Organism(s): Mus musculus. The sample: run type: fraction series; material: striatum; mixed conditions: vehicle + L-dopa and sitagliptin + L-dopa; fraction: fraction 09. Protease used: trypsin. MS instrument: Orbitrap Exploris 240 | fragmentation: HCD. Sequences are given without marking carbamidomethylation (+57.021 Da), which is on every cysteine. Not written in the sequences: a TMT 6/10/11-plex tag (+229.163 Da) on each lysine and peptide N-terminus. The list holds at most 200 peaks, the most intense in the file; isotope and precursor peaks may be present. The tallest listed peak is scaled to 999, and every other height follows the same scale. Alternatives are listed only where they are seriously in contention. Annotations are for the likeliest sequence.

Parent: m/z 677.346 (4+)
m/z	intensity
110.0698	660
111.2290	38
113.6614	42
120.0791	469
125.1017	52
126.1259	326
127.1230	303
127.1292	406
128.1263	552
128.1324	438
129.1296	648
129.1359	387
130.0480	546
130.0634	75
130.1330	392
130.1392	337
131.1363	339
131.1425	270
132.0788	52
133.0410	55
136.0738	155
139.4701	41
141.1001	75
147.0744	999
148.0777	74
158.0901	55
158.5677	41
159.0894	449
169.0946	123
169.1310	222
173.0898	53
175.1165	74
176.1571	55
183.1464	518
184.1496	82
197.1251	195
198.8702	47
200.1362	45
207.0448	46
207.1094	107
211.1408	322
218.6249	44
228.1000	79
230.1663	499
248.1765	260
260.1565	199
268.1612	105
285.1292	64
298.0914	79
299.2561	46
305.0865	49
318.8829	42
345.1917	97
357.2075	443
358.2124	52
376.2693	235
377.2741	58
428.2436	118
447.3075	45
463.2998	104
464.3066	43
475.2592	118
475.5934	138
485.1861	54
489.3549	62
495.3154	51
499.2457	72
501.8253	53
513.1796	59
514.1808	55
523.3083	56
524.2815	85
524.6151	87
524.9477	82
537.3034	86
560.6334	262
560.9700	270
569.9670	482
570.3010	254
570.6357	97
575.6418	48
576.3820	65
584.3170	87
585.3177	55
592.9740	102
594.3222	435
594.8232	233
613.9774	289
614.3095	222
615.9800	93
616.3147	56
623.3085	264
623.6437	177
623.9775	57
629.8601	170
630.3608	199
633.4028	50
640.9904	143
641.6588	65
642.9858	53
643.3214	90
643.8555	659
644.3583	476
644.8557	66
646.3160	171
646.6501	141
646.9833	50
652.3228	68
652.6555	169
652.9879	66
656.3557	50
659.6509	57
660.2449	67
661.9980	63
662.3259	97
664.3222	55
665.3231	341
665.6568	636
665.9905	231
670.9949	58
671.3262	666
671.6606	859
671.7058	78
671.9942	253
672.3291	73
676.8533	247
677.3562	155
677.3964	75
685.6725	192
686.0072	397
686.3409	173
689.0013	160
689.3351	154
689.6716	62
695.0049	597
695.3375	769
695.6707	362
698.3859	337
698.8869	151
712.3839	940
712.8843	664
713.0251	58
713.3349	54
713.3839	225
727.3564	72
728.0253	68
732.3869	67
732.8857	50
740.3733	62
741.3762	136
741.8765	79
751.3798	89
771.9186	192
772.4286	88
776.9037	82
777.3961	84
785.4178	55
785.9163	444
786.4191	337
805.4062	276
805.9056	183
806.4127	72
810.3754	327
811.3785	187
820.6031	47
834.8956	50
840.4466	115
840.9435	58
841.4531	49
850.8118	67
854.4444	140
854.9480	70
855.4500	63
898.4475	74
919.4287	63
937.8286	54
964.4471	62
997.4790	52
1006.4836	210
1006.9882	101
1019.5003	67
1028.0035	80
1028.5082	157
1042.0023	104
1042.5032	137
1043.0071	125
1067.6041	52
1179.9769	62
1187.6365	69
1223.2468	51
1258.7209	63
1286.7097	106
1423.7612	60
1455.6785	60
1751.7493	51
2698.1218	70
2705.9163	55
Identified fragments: 147.07 is y1, 260.16 is y2, 357.21 is y3, 428.24 is y4, 345.19 is b1, 537.30 is b5(2+), 1187.64 is b6, 594.32 is b6(2+), 1286.71 is b7, 643.86 is b7(2+), 1423.76 is b8, 712.38 is b8(2+), 475.26 is b8(3+), 785.92 is b9(2+), 524.28 is b9(3+), 854.44 is b10(2+), 569.97 is b10(3+), 623.31 is b11(3+), 652.32 is b12(3+), 1006.48 is b13(2+), 671.33 is b13(3+), 1042.00 is b14(2+), 695.00 is b14(3+), 727.36 is b15(3+), 997.48 is b13-H2O(2+), 141.10 is internal AP-CO, 169.09 is internal AP, 169.13 is internal PV-CO, 183.15 is internal PL-CO, 197.13 is internal PV, 211.14 is internal PL, 268.16 is internal APV, 285.13 is internal HF, 298.09 is internal HC, 305.09 is internal CSG, 110.07 is Imm-H, 120.08 is Imm-F, 133.04 is Imm-C(cam), 159.09 is Imm-W, 230.17 is whole tag, 126.13 is reporter ion, 127.12 is reporter ion, 127.13 is reporter ion, 128.13 is reporter ion, 128.13 is reporter ion, 129.13 is reporter ion, 129.14 is reporter ion, 130.13 is reporter ion, 130.14 is reporter ion, 131.14 is reporter ion, 131.14 is reporter ion, 148.08 is y1+i, 184.15 is internal PL-CO+i, 358.21 is y3+i, 475.59 is b8(3+)+i, 524.62 is b9(3+)+i, 524.95 is b9(3+)+2i, 570.30 is b10(3+)+i, 570.64 is b10(3+)+2i, 594.82 is b6(2+)+i, 623.64 is b11(3+)+i, 623.98 is b11(3+)+2i, 644.36 is b7(2+)+i, 644.86 is b7(2+)+2i, 671.66 is b13(3+)+i, 671.99 is b13(3+)+2i, 672.33 is b13(3+)+3i, 695.34 is b14(3+)+i, 695.67 is b14(3+)+2i, 712.88 is b8(2+)+i, 713.38 is b8(2+)+2i, 786.42 is b9(2+)+i, 854.95 is b10(2+)+i, 855.45 is b10(2+)+2i, 1006.99 is b13(2+)+i, 1042.50 is b14(2+)+i, 1043.01 is b14(2+)+2i
Matches:
#1 DGKWQNVHFHCSGAPVAPLQ | 99%
PTMs: only the fixed ones
Molecular formula: C116[13C]8H186N32[15N]2O32S
Calculated mass: 2705.3902 Da
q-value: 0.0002
From protein: Calcium/calmodulin-dependent protein kinase type II subunit beta (Camk2b, P28652)
Residues: 523-542
Organism: Mus musculus
Residues whose order the peaks leave open: G2-Q5